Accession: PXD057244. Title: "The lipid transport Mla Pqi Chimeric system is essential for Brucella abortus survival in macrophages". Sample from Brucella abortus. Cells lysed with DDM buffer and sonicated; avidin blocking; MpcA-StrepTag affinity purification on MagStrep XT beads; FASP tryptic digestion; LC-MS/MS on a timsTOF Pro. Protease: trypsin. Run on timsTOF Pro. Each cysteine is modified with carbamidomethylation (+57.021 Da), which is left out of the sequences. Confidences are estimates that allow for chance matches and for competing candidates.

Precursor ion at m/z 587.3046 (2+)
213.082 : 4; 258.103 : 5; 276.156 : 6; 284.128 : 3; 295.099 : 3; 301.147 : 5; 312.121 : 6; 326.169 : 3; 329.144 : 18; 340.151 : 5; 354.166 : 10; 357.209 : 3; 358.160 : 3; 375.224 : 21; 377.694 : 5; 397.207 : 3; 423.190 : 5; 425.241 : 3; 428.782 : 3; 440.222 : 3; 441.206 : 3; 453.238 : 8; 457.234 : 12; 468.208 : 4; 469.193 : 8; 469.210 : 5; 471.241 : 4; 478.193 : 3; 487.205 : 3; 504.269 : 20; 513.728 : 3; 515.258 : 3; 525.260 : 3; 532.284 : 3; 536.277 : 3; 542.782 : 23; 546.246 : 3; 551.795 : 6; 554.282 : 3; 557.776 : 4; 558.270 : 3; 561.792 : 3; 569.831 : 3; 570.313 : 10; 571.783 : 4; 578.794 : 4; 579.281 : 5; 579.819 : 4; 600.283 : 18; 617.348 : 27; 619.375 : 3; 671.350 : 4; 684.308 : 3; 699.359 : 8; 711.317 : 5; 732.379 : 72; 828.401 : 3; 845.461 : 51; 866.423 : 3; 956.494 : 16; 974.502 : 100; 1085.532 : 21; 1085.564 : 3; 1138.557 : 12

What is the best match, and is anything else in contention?
AQELDLEVEK
Probability correct: 99%
Next best: none found

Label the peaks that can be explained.
276.156  y(2)
375.224  y(3)
504.269  y(4)
617.348  y(5)
732.379  y(6)
845.461  y(7)
974.502  y(8)
551.795  y(9)^2
329.144  b(3)
357.209  y(3)-18
956.494  y(8)-18
1085.532  y(9)-17
542.782  y(9)-18^2
312.121  b(3)-17
301.147  a(3)
578.794  p-17^2
340.151  internal-ELD-18
358.160  internal-ELD

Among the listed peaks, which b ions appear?
b3.

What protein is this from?
Kinesin (BruAb1_1029, Q57DA5), residues 7 to 16.

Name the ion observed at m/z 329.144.
The peak at m/z 329.144 is assigned to b(3), which represents the first 3 residues (AQE), charge 1+.

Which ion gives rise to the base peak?
m/z 974.502 is labelled y(8), which refers to the last 8 residues (ELDLEVEK), charge 1+.